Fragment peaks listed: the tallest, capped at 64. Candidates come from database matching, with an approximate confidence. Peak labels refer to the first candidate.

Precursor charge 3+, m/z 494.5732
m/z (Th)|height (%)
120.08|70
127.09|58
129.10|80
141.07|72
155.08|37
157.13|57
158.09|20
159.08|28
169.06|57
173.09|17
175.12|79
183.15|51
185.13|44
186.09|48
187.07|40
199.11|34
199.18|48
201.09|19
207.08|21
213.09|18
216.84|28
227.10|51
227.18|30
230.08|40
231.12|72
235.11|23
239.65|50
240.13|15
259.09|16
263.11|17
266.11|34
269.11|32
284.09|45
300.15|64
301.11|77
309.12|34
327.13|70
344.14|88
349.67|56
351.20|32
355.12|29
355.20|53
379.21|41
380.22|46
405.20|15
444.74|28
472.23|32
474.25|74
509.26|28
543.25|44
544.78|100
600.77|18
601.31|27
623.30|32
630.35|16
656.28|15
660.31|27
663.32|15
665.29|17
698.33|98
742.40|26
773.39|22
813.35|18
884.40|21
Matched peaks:
158.09 → a2
169.06 → b2-NH3
186.09 → b2
207.08 → y2
284.09 → b3-NH3
300.15 → internal DAI
301.11 → b3
344.14 → y3
349.67 → y6^2
355.12 → b4-NH3
355.20 → internal PEK
472.23 → y4
623.30 → internal PEKHM
698.33 → y6
813.35 → y7
884.40 → y8
Best match: ANDAILADPEKHMG (very strong)
Modifications: none; Monoisotopic mass: 1480.6980 Da; Precursor mass error: -0.2 ppm; Matched intensity: 29%; Cleavages seen: 8 of 13; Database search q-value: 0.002; Observed mass: 1480.698 Da; Cleavage: one end was not made by the enzyme; Order not shown by the fragments: A1-N2, A4-L6, P9-E10, M13-G14

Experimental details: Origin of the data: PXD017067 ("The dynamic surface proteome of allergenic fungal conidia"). Sample details: organism: Alternaria alternata; material: resting conidia. Enzyme used for proteolysis: trypsin. Instrument used: Q Exactive.